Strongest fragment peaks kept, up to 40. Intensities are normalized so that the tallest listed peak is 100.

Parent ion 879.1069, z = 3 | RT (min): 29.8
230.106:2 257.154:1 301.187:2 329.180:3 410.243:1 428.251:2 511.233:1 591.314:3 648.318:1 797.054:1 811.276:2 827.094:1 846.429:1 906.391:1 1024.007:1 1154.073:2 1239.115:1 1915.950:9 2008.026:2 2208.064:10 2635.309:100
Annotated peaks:
ion	m/z
y6	648.32
y18	1915.95
y20 +YE	2208.06
y21++ +V	1154.07
y23++ +AV	1239.12
b4	329.18
b5 +V	428.25
b6 +Y	591.31
b5-H2O	410.24
a4	301.19
parent	2635.31
Peptide candidates:
1. TGAVVYEGAIDDKPTNKVEDIQ[Deamidated]GSK (0.75)
2. TGAVVYEGAIDDKPTN[Deamidated]KVEDIQGSK (0.05)
Measured neutral mass: 2634.299 Da

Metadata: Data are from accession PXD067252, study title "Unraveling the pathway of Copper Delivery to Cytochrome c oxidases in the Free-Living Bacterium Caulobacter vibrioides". Material from Caulobacter vibrioides NA1000 was analysed. Recorded for this sample: strain: NA1000; material: whole cells. Enzyme used for proteolysis: trypsin. The mass spectrometer was timsTOF Pro.